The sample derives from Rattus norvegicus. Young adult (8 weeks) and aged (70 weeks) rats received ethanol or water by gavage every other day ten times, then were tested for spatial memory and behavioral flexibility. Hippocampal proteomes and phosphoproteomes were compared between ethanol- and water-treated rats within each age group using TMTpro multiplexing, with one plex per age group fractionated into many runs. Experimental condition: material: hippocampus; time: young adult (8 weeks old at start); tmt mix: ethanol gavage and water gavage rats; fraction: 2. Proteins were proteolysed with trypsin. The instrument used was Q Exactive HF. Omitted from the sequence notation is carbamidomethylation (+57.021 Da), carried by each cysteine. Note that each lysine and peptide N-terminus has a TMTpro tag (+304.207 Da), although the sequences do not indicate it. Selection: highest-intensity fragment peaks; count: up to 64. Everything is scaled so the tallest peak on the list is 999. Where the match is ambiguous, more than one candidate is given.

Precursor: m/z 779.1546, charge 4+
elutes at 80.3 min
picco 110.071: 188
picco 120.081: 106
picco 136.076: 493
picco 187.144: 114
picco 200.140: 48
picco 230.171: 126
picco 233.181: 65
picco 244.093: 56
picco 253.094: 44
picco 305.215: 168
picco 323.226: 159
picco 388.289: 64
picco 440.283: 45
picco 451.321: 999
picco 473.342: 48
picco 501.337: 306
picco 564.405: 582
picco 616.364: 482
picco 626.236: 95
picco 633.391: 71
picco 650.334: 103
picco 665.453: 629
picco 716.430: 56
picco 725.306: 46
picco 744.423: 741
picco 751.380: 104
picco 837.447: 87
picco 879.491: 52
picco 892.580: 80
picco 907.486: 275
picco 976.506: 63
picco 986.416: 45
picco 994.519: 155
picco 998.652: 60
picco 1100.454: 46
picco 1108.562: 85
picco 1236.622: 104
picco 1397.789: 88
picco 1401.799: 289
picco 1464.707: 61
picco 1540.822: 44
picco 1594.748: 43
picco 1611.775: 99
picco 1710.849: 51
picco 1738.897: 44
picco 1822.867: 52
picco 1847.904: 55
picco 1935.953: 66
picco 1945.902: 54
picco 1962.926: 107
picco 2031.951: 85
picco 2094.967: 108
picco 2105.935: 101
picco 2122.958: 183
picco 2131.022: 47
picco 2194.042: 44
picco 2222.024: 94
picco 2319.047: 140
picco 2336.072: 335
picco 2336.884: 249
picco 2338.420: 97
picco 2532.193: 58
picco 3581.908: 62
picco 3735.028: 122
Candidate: PVDQYSNQNNFVHDCVNITIK
Confidence: 99%
Alternatives: none in contention
Modifications: only the fixed ones | Elemental formula: C124[13C]14H215N33[15N]4O42S | Error: -0.1 ppm | Share of listed intensity explained: 74% | Protein: Major prion protein (Prnp, P13852) | Location: 165-185 | Measured neutral mass: 3112.589 Da | Order not fixed by the main ion series: P1-V2
Marked peaks:
  451.321 y1
  564.405 y2
  665.453 y3
  892.580 y5
  501.337 b2
  616.364 b3
  744.423 b4
  907.486 b5
  994.519 b6
  1108.562 b7
  1236.622 b8
  1464.707 b10
  1611.775 b11
  1710.849 b12
  1847.904 b13
  1962.926 b14
  2122.958 b15
  2222.024 b16
  2336.072 b17
  976.506 b6-H2O
  1594.748 b11-NH3
  1945.902 b14-NH3
  2105.935 b15-NH3
  2319.047 b17-NH3
  2532.193 b19-H2O
  473.342 a2
  716.430 a4
  879.491 a5
  2094.967 a15
  2194.042 a16
  244.093 int. DQ
  253.094 int. HD
  110.071 imm H
  120.081 imm F
  136.076 imm Y
  305.215 intact tag